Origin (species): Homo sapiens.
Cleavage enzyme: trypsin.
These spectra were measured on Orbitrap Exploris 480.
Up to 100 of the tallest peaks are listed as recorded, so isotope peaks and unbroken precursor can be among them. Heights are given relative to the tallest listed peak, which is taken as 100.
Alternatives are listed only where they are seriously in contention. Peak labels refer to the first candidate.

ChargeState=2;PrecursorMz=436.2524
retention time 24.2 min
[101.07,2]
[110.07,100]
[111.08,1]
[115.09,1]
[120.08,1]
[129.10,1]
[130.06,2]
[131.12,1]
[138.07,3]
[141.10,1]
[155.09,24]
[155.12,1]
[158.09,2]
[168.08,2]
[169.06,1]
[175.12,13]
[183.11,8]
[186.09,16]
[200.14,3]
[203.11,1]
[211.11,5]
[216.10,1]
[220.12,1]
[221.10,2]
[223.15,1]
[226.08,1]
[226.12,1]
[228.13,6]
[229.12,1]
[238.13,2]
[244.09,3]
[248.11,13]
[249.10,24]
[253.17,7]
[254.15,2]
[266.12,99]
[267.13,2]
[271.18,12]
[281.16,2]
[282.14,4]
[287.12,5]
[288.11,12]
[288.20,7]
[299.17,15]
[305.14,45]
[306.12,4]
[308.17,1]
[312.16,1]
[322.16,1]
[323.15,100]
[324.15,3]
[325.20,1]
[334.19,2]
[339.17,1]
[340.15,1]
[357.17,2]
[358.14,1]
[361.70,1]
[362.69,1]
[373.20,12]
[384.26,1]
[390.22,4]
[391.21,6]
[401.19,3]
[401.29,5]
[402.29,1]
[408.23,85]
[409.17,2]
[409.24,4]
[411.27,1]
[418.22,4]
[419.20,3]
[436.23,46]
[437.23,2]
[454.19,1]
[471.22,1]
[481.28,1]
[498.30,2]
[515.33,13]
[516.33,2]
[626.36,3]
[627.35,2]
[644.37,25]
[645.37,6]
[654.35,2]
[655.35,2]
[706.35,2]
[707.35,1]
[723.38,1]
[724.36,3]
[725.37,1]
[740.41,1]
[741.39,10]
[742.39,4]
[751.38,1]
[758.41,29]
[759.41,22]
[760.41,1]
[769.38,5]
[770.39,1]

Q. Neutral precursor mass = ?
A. 870.490 Da. Working: subtract the proton mass 1.00728 from the m/z, then multiply by 2.

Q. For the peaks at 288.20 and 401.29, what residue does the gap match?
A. The spacing of 113.09 matches leucine or isoleucine (L/I), whose residue mass is 113.08.

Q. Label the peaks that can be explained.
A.
- 175.12: y1 +R
- 288.20: y2 +L
- 401.29: y3 +L
- 515.33: y4 +N
- 644.37: y5 +E
- 758.41: y6 +N
- 228.13: b2 +LN
- 357.17: b3 +E
- 471.22: b4 +N
- 158.09: y1-NH3
- 271.18: y2-NH3
- 384.26: y3-NH3
- 498.30: y4-NH3
- 626.36: y5-H2O
- 627.35: y5-NH3
- 740.41: y6-H2O
- 741.39: y6-NH3
- 211.11: b2-NH3
- 339.17: b3-H2O
- 340.15: b3-NH3
- 454.19: b4-NH3
- 200.14: a2
- 402.29: y3 iso1
- 516.33: y4 iso1
- 645.37: y5 iso1
- 742.39: y6-NH3 iso1

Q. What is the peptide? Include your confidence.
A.
  LNENLLR, 0.99